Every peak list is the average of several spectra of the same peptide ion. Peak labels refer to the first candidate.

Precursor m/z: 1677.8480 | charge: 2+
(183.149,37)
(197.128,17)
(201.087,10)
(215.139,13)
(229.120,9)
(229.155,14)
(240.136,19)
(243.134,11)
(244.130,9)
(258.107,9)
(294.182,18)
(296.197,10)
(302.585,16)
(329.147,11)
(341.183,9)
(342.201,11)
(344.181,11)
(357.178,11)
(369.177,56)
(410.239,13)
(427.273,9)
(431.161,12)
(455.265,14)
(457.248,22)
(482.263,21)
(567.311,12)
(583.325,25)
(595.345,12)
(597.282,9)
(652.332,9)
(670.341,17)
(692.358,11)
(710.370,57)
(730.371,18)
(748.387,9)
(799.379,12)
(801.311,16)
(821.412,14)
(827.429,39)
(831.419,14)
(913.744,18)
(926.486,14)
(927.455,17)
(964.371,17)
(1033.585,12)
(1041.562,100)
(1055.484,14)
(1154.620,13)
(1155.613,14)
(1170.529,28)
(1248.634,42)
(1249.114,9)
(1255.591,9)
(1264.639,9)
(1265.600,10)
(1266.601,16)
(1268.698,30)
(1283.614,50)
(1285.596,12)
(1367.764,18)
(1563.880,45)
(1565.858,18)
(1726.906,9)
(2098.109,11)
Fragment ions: 1041.562: y9 | 1563.880: y14 | 1268.698: y11 | 457.248: y3 | 294.182: y2 | 730.371: y6 | 1367.764: y12 | 927.455: y8-17 | 1155.613: y10+i | 831.419: y7 | 926.486: y8-18 | 410.239: internal PVVN | 1154.620: y10 | 342.201: b3 | 296.197: internal PVV | 1726.906: y15
Best match: LLDPLLM[+15.9949]PM[+15.9949]DSPASDYPVVNLPLTSSVYFK, 85%
Calculated mass: 3353.6815 Da; From protein: tRNA pseudouridine synthase B (truB, P60340); Residues: 236-265; Organism: Escherichia coli; Order not fixed by the main ion series: L1-D3, P4-D15, P17-V18, P22-L23, S25-V27, F29-K30

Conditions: Sample species: Escherichia coli. Tandem mass spectra were obtained by HCD.